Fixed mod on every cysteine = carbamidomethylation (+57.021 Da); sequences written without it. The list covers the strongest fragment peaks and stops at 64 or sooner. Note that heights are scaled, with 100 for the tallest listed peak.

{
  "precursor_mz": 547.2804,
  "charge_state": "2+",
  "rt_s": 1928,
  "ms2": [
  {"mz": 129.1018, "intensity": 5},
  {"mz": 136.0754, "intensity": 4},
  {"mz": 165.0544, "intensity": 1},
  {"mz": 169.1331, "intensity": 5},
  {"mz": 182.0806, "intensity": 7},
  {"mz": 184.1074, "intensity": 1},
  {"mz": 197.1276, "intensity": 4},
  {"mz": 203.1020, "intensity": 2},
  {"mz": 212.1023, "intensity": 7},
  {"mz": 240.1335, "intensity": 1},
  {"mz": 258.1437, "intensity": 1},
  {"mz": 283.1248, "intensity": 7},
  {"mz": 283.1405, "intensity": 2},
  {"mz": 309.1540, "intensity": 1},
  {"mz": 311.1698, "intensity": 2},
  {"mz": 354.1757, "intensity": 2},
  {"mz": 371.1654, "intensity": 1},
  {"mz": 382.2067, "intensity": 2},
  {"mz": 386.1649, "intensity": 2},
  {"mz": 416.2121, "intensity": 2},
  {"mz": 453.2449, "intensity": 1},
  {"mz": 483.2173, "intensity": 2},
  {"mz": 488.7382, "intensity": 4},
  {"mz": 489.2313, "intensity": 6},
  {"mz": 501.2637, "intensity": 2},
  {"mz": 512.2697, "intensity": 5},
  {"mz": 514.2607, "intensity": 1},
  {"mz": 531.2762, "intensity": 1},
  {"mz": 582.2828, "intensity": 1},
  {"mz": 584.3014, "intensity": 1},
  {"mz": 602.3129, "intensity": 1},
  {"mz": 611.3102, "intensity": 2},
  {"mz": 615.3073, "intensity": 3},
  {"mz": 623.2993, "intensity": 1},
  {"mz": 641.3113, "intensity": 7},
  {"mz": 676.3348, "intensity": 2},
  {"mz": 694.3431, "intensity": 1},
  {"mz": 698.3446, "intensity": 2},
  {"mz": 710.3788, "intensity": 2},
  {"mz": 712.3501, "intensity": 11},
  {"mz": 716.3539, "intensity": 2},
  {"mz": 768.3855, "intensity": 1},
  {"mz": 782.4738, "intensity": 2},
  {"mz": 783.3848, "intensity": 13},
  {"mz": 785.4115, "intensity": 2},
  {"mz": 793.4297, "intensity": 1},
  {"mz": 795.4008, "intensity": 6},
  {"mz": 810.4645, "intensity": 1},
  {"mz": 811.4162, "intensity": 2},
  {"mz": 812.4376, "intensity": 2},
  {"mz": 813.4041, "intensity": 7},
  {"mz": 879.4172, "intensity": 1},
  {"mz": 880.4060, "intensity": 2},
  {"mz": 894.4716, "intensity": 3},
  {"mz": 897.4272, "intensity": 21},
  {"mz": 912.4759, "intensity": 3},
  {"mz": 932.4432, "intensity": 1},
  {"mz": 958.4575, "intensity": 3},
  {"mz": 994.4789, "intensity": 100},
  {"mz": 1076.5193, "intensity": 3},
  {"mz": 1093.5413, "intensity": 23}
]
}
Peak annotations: 994.4789 y9; 1093.5413 p; 897.4272 y8; 783.3848 y7; 712.3501 y6; 182.0806 y1; 212.1023 internal PN; 283.1248 y2; 641.3113 y5; 489.2313 y9-17(2+); 169.1331 a2; 512.2697 y4; 197.1276 b2; 488.7382 y9-18(2+); 136.0754 Imm-Y; 912.4759 b9; 894.4716 b9-18; 483.2173 internal PNAAE; 283.1405 internal PNA; 611.3102 internal PNAAEK; 710.3788 b7; 382.2067 b4; 311.1698 b3; 354.1757 internal PNAA; 386.1649 internal NAAE; 880.4060 y8-17; 203.1020 internal TT; 582.2828 b6; 240.1335 internal EK-18; 258.1437 internal EK; 184.1074 internal PN-28; 879.4172 y8-18; 623.2993 y5-18; 694.3431 y6-18; 453.2449 b5
Candidate: VPNAAEKTTY
Confidence: confident
Mods: none | Elemental formula: C48H76N12O17 | Precursor error: +1.0 ppm | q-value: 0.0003 | Protein: Protein CLEC16A (CLEC16A, Q2KHT3) | Neutral mass: 1092.546 Da | Residues whose order the peaks leave open: none

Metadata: Conditions of this sample: organism: Homo sapiens infected with Mycobacterium bovis BCG; strain: THP-1; material: macrophage-like cells (PMA-differentiated); treatment: infection with BCG-GFP; extract: HLA class I-bound peptides (W6/32 immunoprecipitation); fraction: pooled odd HPLC fractions. Prep note: protease digestion skipped. Data acquired on Orbitrap Fusion Lumos.